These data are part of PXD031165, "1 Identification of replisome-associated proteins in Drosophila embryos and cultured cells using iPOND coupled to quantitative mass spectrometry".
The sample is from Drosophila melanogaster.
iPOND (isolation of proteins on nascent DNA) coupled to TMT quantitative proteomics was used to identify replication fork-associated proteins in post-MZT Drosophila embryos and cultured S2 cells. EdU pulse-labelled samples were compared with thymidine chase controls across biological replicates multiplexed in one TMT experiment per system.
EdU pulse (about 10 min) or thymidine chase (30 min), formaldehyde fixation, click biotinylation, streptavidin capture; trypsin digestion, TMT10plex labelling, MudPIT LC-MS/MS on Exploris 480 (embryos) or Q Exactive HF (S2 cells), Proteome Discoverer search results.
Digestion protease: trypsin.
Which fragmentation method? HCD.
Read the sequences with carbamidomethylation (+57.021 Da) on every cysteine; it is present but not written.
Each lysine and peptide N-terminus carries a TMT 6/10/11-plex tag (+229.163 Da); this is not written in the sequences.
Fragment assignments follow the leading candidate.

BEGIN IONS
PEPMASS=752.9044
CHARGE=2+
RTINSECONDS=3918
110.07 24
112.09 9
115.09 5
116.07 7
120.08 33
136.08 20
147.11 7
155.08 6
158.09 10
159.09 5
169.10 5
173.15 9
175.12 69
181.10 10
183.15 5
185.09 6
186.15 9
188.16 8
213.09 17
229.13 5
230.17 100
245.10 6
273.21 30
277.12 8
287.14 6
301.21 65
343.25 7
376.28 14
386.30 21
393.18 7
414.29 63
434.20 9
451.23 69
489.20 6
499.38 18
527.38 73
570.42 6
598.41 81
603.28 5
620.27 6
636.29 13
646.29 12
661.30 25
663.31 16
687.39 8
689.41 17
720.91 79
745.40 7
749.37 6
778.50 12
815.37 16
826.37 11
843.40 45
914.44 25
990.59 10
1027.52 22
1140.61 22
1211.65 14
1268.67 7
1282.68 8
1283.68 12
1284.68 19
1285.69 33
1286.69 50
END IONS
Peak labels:
ion	m/z
y1	175.12
y3	451.23
y5	663.31
b1	301.21
b2	414.29
b3	527.38
b4	598.41
y1-17	158.09
y2-17	287.14
y3-17	434.20
y5-17	646.29
y7-64	843.40
y8-64	914.44
y9-64	1027.52
y10-64	1140.61
b6-64	778.50
b8-64	990.59
a1	273.21
a2	386.30
a3	499.38
a4	570.42
precursor-64^2	720.91
internal AP	169.10
internal PD-28	185.09
internal PD	213.09
internal PM[Oxidation]	245.10
internal FE	277.12
internal PDFE	489.20
imm(R-17)	112.09
imm(F)	120.08
tag ion	230.17
Best match: ALLAPM[Oxidation]PDFER (secure, 99%)
Calculated monoisotopic mass: 1503.7958 Da; Error: -1.1 ppm; Bond coverage: 7 of 10; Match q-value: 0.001; From protein: Probable DNA mismatch repair protein Msh6 (Msh6, Q9VUM0)